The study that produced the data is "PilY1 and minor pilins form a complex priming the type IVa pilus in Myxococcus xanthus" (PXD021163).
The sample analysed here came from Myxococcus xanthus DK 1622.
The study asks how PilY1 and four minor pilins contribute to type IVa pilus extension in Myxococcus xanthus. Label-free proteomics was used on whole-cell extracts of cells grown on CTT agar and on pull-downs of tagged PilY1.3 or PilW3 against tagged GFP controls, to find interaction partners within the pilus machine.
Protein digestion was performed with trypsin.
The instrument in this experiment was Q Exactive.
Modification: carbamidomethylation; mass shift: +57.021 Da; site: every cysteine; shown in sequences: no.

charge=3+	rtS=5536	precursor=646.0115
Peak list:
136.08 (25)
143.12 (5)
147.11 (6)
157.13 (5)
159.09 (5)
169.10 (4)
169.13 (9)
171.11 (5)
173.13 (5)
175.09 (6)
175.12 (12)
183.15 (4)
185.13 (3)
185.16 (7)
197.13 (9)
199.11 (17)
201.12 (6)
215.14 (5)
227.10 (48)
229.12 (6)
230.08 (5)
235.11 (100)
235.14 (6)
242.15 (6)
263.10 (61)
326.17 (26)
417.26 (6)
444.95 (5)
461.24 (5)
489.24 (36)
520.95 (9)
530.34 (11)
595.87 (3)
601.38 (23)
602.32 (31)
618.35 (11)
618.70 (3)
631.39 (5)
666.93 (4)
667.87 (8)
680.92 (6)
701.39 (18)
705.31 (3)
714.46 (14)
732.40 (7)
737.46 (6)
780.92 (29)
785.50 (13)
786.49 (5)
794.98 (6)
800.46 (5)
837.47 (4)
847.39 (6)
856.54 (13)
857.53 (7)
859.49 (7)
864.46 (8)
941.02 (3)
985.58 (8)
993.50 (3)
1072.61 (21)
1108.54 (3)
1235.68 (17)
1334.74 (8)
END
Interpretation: DFLPEVYSEAALALNRK
Confidence: 99%
Lower-ranked matches: none close
Modified residues: none | Formula: C88H138N22O27 | Precursor error: +1.3 ppm | Intensity explained: 66% | Bond coverage: 14 of 16 | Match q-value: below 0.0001 | Protein match: Oxidase, FAD binding (MXAN_1676, Q1DBP5) | Position in protein: 584-600 | Neutral mass: 1935.013 Da | Order not fixed by the main ion series: D1-F2, N15-R16
Fragment ions:
- 147.11: y1
- 417.26: y3
- 530.34: y4
- 601.38: y5
- 714.46: y6
- 785.50: y7
- 856.54: y8
- 985.58: y9
- 1072.61: y10
- 1235.68: y11
- 618.35: y11^2
- 1334.74: y12
- 667.87: y12^2
- 732.40: y13^2
- 780.92: y14^2
- 520.95: y14^3
- 837.47: y15^2
- 263.10: b2
- 235.11: a2
- 157.13: int(AL-28)
- 185.13: int(AL)
- 199.11: int(PE-28)
- 201.12: int(EV-28)
- 227.10: int(PE)
- 229.12: int(EV)
- 326.17: int(PEV)
- 705.31: int(PEVYSE)
- 136.08: imm. Y